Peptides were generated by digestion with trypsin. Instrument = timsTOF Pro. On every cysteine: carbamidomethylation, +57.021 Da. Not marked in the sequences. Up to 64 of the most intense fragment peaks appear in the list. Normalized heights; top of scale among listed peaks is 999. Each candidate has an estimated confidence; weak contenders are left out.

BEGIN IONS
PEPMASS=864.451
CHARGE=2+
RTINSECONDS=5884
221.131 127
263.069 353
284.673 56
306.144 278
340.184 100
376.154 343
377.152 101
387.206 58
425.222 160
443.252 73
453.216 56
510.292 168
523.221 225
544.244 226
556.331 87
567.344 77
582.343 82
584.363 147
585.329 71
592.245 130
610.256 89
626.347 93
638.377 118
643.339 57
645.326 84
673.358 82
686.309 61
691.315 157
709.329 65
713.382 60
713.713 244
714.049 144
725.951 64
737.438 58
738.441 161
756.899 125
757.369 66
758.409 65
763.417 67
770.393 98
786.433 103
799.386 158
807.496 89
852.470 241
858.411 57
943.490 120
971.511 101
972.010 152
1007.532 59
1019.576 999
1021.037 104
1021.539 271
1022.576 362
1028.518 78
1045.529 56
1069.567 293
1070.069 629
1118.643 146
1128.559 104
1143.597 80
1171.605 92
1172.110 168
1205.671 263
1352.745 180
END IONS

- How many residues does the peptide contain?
  It has 15 residues.

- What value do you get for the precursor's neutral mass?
  1726.887 Da. Working: subtract the proton mass 1.00728 from the m/z, then multiply by 2.

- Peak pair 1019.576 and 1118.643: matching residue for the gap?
  A gap of 99.067 fits valine (V), residue mass 99.068.

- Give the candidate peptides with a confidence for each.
  DM[+15.9949]IFSVPDLIAYISK
Match probability: 99%

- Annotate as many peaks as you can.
  510.292 → y4
807.496 → y7
1019.576 → y9
1118.643 → y10
1205.671 → y11
1352.745 → y12
263.069 → b2
376.154 → b3
523.221 → b4
610.256 → b5
592.245 → b5-18
645.326 → b6-64
691.315 → b6-18
673.358 → internal-PDLIAY